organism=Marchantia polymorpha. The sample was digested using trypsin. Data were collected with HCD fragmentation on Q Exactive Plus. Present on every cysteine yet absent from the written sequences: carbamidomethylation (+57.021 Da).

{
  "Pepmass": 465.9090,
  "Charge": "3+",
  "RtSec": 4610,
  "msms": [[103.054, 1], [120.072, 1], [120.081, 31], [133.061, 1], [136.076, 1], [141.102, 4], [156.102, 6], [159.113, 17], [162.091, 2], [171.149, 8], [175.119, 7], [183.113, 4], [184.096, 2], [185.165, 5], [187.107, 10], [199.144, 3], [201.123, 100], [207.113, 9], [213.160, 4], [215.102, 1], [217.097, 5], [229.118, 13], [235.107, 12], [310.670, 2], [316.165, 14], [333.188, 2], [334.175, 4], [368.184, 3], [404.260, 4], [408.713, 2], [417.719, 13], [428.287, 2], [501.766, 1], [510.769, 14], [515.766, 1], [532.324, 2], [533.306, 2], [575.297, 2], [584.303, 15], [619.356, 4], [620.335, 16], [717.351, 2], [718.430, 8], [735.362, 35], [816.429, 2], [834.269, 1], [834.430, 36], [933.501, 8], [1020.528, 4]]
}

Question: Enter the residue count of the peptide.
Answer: Its length is 12 residues.

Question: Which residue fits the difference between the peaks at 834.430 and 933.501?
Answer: A gap of 99.071 fits valine (V), residue mass 99.068.

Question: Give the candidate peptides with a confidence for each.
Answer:
1. DIFSVVDSETKR 99%

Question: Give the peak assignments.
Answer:
mz,ion
201.123,a2
834.430,y7
735.362,y6
120.081,imm(F)
159.113,internal SV-28
620.335,y5
584.303,y10^2
316.165,internal FSV-18
510.769,y9^2
229.118,b2
417.719,y7^2
235.107,internal FS
187.107,internal SV
207.113,internal FS-28
171.149,internal VV-28
933.501,y8
175.119,y1
217.097,internal FS-18
1020.528,y9
404.260,y3
334.175,internal FSV
199.144,internal VV
368.184,y6^2
575.297,y10-18^2
408.713,y7-18^2
310.670,y5^2
717.351,y6-18
533.306,y4
501.766,y9-18^2
215.102,internal VD

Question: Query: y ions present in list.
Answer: y1, y3, y4, y5, y6, y7, y8, y9 and y10.

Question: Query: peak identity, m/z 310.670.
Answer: The ion y5^2 accounts for m/z 310.670: the last 5 residues (SETKR), charge 2+.

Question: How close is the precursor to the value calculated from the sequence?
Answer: theoretical_mz=465.9087; error=+0.7 ppm.